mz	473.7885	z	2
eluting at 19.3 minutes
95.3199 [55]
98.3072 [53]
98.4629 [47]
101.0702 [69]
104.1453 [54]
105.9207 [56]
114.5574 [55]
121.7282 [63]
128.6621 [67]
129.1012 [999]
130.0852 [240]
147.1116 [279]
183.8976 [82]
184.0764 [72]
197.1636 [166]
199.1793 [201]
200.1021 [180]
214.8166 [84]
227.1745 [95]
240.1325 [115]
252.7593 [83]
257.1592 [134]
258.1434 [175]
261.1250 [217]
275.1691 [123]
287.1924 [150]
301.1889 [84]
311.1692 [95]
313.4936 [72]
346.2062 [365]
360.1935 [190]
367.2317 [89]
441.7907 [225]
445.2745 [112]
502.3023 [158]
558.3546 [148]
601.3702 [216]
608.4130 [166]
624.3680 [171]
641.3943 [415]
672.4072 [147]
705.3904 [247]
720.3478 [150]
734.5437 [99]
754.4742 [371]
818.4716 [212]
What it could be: {"KIM[Oxidation]LVAQK": "99%"}
Modifications: oxidation on M3
Elemental formula: C42H79N11O11S
Explained intensity: 66%
Bond coverage: 7 of 7
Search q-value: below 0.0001
Order not fixed by the main ion series: none
Ions assigned: 147.1116 (y1); 275.1691 (y2); 346.2062 (y3); 445.2745 (y4); 558.3546 (y5); 705.3904 (y6); 818.4716 (y7); 502.3023 (b4); 601.3702 (b5); 301.1889 (b5++); 672.4072 (b6); 129.1012 (y1-H2O); 130.0852 (y1-NH3); 257.1592 (y2-H2O); 258.1434 (y2-NH3); 641.3943 (y6-CH4SO); 754.4742 (y7-CH4SO); 608.4130 (b6-CH4SO); 441.7907 (prec-CH4SO++); 360.1935 (internal-M[Oxidation]LV); 101.0702 (imm. Q)

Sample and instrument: For digestion, trypsin was used. The mass spectrometer used was Orbitrap Fusion Lumos, with HCD as the fragmentation method.